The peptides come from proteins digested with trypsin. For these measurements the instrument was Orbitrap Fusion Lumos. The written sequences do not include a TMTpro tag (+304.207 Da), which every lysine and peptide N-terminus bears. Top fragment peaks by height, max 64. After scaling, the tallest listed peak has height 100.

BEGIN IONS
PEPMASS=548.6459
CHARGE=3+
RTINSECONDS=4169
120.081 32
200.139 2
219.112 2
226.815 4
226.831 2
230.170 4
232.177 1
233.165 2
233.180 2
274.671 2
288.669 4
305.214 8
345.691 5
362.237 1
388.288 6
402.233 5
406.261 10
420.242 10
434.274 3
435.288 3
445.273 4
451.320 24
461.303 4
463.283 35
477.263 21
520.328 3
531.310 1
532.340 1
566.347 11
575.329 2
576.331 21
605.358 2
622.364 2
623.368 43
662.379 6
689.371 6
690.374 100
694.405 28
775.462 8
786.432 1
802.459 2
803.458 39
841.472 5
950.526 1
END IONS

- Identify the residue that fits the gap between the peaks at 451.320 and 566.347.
  For a gap of 115.027, the match is aspartate (D), with residue mass 115.027.

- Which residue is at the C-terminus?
  That is lysine (K).

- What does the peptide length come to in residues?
  It has 10 residues.

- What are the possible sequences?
  1. N[Deamidated]GVNLFAGDK	0.99

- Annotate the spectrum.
  690.374 → b4+
623.368 → y3+
803.458 → b5+
120.081 → immonium F
694.405 → y4+
451.320 → y1+
477.263 → b2+
576.331 → b3+
566.347 → y2+
420.242 → b1+
775.462 → a5+
305.214 → intact tag
662.379 → a4+
841.472 → y5+
274.671 → y2-H2O++
219.112 → internal-FA
575.329 → y8-H2O++
605.358 → y3-H2O+
950.526 → b6+
786.432 → b5-NH3+

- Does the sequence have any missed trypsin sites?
  None were missed.

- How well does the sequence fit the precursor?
  Theoretical m/z = 548.6465, thus error = -1.0 ppm.

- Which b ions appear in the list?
  b1, b2, b3, b4, b5 and b6.